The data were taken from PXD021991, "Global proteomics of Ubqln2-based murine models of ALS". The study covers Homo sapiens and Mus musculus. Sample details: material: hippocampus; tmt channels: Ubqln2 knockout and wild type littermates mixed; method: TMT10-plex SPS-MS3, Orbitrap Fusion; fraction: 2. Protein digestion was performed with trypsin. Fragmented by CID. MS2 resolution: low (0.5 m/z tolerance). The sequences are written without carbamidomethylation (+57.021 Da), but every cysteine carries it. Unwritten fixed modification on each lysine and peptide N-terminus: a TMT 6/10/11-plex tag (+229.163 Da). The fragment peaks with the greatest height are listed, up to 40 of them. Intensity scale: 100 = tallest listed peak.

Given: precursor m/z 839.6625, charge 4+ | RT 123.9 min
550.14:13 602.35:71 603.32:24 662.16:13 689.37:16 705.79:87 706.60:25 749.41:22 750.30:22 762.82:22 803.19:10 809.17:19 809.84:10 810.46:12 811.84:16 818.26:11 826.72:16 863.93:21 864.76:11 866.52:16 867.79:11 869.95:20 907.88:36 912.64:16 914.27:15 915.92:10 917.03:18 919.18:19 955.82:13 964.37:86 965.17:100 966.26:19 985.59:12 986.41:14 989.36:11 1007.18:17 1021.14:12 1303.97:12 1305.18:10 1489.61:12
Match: EPTEEVAGGSEGCQATLPICQYFPEK
Reliability: fairly confident
Modified residues: only the fixed ones; Elemental formula: C140[13C]8H229N33[15N]2O49S2; Calculated mass: 3354.6154 Da; Precursor error: +1.6 ppm; Matched intensity: 46%; Cleavages seen: 8 of 25; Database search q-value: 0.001; Protein: Guanylate cyclase soluble subunit alpha-1 (Gucy1a1, Q9ERL9); Position in protein: 28-53; Protein's organism: Mus musculus; Order not shown by the fragments: E1-V6, G8-E11, G12-A15, P18-Y22, P24-K26
What each peak is:
y3 +PEK	602.35
y4 +F	749.41
y9++	705.79
y15++	1021.14
b6	914.27
b7 +A	985.59
b15++	866.52
b16++ +T	917.03
b22++	1303.97
b16-H2O++	907.88
b17-H2O++	964.37
y13++ or y5	912.64
y3 M+1	603.32